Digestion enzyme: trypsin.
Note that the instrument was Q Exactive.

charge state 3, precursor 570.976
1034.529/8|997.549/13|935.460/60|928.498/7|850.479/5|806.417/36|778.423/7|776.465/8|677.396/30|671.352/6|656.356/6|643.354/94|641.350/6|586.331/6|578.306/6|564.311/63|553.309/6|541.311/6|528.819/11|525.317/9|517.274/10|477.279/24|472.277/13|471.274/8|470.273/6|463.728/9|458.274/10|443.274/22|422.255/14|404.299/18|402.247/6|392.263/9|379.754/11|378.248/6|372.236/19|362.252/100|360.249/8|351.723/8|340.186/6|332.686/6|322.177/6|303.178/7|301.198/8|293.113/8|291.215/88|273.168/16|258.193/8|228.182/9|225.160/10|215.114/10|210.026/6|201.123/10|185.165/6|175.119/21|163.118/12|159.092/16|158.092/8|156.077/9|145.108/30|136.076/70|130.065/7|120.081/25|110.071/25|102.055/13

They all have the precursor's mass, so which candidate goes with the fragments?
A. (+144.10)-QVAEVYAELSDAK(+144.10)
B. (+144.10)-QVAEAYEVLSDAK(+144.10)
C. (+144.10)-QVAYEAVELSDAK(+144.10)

Option B.

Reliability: confident
Matched peaks:
immonium E: 102.055
immonium Y: 136.076
whole tag: 145.108
internal LS: 201.123
b1: 273.168
y1: 291.215
internal YE: 293.113
y2: 362.252
b2: 372.236
b3: 443.274
y3: 477.279
y4: 564.311
b5: 643.354
y5: 677.396
y6: 776.465
a6: 778.423
b6: 806.417
b7: 935.460
b8: 1034.529